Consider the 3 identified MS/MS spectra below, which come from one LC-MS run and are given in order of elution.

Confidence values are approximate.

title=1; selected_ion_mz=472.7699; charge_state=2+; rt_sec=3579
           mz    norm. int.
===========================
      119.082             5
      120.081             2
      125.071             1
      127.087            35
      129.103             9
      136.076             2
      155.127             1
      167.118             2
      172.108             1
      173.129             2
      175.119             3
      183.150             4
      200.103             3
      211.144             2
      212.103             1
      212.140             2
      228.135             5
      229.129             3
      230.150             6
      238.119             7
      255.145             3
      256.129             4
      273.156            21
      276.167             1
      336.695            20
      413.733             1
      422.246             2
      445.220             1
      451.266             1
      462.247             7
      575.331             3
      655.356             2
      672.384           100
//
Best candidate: [Carbamyl]-TKPIWTR
Match confidence: 98%
Next best: none
Precursor error: +1.4 ppm
Peaks accounted for: 175.119: y1, 183.150: internal PI-CO, 211.144: internal PI, 255.145: b2-H2O, 256.129: b2-NH3, 273.156: b2, 276.167: y2, 336.695: y5++, 445.220: y3-NH3, 462.247: y3, 575.331: y4, 655.356: y5-NH3, 672.384: y5

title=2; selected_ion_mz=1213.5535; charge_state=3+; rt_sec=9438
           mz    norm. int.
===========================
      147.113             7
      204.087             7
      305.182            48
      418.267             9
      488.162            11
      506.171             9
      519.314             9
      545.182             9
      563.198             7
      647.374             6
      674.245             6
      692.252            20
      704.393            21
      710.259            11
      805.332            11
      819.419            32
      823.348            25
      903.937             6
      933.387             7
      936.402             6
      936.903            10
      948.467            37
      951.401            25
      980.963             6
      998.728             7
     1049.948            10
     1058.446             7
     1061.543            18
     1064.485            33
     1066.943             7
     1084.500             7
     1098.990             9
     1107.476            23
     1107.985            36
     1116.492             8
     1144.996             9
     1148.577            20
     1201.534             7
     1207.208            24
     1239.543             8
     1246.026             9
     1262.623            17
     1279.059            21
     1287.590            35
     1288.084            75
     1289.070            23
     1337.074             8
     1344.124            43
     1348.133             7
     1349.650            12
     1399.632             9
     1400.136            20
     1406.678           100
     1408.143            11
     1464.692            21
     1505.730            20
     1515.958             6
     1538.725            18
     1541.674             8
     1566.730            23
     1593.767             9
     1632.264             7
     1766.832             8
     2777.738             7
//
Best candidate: SDSSEGFLQLPHQDSQDSSSVGSNSLEDGQTLGTK with an M+1 precursor
Match confidence: 90%
Next best: none
Protein match: Girdin (CCDC88A, Q3V6T2)
Residues: 1425-1459
Peaks accounted for: 147.113: y1, 305.182: y3, 418.267: y4, 488.162: b5-H2O, 506.171: b5, 519.314: y5, 545.182: b6-H2O, 563.198: b6, 647.374: y6, 692.252: b7-H2O, 704.393: y7, 710.259: b7, 805.332: b8-H2O, 819.419: y8, 823.348: b8, 933.387: b9-H2O, 936.402: b17++, 936.903: b17++ isotope, 948.467: y9, 951.401: b9, 1058.446: b20-NH3++, 1061.543: y10, 1064.485: b10, 1066.943: b20++, 1107.476: b21-H2O++, 1107.985: b21-NH3++, 1116.492: b21++, 1144.996: b22++, 1148.577: y11, 1207.208: precursor-H2O+++, 1262.623: y12, 1279.059: y25-NH3++, 1287.590: y25++, 1288.084: y25++ isotope, 1289.070: b25++, 1337.074: b26-NH3++, 1344.124: y26++, 1349.650: y13, 1399.632: y27-NH3++, 1400.136: y27-NH3++ isotope, 1406.678: y14, 1408.143: y27++, 1464.692: y28++, 1505.730: y15, 1541.674: b14, 1566.730: y30++, 1766.832: y18

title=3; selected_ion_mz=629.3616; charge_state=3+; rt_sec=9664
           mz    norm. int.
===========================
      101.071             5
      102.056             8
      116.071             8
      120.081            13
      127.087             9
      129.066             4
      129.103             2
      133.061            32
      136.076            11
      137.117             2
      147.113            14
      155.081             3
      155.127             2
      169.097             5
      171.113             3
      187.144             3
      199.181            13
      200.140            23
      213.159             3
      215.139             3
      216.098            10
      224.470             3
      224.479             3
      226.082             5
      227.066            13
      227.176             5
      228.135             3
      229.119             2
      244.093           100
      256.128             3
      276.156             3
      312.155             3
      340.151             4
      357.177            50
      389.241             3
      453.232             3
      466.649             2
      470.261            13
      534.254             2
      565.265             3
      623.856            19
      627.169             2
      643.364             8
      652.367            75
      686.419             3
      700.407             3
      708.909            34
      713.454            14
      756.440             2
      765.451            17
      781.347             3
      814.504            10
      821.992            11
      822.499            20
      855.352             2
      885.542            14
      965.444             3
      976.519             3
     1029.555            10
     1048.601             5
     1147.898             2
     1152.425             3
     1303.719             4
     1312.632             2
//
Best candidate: DQLLLGPTYATPKVLEK
Match confidence: 99%
Next best: none
Precursor error: +3.7 ppm
Protein match: Trifunctional enzyme subunit beta, mitochondrial (HADHB, P55084)
Residues: 349-365
Peaks accounted for: 101.071: imm(Q), 102.056: imm(E), 127.087: internal GP-CO, 129.103: y1-H2O, 136.076: imm(Y), 147.113: y1, 155.081: internal GP, 171.113: internal LG, 199.181: internal LL-CO, 213.159: internal VL, 216.098: a2, 226.082: b2-H2O, 227.066: b2-NH3, 227.176: internal LL, 244.093: b2, 256.128: internal GPT, 276.156: y2, 340.151: b3-NH3, 357.177: b3, 389.241: y3, 453.232: b4-NH3, 470.261: b4, 534.254: internal PTYAT, 623.856: y11++, 643.364: y12-H2O++, 652.367: y12++, 708.909: y13++, 713.454: y6, 756.440: y14-H2O++, 765.451: y14++, 814.504: y7, 821.992: y15++, 822.499: y15++ isotope, 885.542: y8, 1048.601: y9, 1303.719: y12

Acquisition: Sample species: Homo sapiens. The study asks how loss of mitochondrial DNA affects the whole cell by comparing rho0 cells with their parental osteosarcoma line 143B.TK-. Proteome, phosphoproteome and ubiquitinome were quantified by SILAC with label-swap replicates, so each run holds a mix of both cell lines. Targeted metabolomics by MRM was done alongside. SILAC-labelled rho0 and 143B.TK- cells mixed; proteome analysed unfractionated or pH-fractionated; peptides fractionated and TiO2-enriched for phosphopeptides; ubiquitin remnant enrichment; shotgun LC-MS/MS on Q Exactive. The sample: material: cells; strain: 143B.TK- and its rho0 derivative (mixed); method: SILAC labelling, Q Exactive; silac mix: rho0 cells versus parental 143B.TK- cells. The peptides come from proteins digested with trypsin. Frag. method: HCD.